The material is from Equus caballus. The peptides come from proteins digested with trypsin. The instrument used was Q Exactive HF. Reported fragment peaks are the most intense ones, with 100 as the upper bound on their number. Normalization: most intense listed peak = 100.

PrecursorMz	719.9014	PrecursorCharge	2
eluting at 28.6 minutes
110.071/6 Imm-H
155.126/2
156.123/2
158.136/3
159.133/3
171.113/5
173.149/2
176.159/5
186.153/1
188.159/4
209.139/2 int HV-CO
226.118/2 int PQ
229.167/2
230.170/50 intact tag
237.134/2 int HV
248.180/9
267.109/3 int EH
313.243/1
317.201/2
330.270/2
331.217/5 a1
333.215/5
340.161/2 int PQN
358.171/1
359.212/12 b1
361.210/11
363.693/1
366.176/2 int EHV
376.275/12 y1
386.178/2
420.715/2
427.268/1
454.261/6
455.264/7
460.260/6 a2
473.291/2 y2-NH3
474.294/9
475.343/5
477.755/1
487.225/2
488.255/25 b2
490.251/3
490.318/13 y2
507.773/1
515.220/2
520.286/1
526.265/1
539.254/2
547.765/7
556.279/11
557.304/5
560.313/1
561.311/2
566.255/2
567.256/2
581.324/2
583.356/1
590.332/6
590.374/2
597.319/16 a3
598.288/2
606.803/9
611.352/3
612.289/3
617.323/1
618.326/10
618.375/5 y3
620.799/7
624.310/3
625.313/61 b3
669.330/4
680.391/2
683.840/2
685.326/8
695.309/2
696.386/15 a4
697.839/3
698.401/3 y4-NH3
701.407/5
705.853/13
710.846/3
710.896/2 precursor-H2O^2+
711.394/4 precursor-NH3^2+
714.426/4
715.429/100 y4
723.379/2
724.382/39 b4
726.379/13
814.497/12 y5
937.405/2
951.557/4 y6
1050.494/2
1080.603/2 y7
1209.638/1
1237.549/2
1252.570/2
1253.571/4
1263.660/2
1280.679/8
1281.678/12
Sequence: [TMT6plex]-EEHVPQNK[TMT6plex] (99%)
Mods: a TMT 6/10/11-plex tag on the N-terminus and a TMT 6/10/11-plex tag on K8
Explained intensity: 59%
From protein: L-lactate dehydrogenase (LDHA, A0A9L0S7B8)
Order taken from the database: none